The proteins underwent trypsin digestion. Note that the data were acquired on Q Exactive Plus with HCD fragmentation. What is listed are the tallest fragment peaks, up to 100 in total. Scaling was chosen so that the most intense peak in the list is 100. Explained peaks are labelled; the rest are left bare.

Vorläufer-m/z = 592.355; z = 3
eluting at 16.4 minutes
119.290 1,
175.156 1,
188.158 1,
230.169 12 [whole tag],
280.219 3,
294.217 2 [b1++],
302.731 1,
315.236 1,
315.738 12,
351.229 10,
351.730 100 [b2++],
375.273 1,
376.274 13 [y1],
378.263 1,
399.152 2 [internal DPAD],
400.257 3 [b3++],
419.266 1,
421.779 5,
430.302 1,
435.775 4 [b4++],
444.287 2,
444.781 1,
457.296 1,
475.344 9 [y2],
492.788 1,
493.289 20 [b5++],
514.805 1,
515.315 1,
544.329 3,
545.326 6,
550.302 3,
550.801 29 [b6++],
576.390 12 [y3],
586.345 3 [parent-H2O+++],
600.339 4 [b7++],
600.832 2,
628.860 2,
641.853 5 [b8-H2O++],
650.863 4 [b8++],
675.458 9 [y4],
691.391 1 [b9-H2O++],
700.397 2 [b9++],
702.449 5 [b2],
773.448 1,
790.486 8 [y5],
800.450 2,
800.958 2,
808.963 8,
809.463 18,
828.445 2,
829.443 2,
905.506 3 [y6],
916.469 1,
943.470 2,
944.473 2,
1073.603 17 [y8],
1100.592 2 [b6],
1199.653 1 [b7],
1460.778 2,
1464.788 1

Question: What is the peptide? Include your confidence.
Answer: [TMT6plex]-K[TMT6plex]DPADDVTVK[TMT6plex], 0.99

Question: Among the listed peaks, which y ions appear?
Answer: y1, y2, y3, y4, y5, y6 and y8.

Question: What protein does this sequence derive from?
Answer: Matrin-3 (MATR3, A0A8V0XTL6), residues 688 to 697 (other genes whose proteins hold it: 1).

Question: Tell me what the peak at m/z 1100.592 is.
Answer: The peak at m/z 1100.592 comes from b6, that is, the first 6 residues (KDPADD), charge 1+.